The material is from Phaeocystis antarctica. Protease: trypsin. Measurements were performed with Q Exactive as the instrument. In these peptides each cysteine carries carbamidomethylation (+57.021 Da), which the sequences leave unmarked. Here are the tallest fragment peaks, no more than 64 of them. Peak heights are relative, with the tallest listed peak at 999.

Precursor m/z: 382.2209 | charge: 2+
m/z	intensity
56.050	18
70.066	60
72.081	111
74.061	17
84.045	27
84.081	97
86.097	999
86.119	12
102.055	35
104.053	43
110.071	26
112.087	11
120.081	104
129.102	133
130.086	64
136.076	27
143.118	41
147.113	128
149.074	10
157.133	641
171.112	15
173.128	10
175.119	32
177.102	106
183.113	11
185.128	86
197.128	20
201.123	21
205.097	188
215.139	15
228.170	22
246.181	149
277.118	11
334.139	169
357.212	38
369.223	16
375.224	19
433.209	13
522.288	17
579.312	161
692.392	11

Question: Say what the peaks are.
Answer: y1 147.113, y2 246.181, y3 375.224, y4 522.288, y5 579.312, y6 692.392, b2 185.128, y1-H2O 129.102, y1-NH3 130.086, y2-H2O 228.170, y3-H2O 357.212, a2 157.133, internal-LG-CO 143.118, internal-LG 171.112, internal-GF-CO 177.102, internal-GF 205.097, internal-FE 277.118, internal-GFE 334.139, internal-GFEV 433.209, Imm-V 72.081, Imm-E-H2O 84.045, Imm-K-NH3 84.081, Imm-L/I 86.097, Imm-E 102.055, Imm-F 120.081

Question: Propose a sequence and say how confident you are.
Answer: ALGFEVK
Conf.: 99%

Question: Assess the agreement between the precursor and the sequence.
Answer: Compared with the calculated m/z (382.2211), the error amounts to -0.4 ppm.

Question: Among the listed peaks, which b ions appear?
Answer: b2.

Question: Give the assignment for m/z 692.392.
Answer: Peak m/z 692.392 -> y6: the last 6 residues (LGFEVK), charge 1+.

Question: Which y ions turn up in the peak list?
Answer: y1, y2, y3, y4, y5 and y6.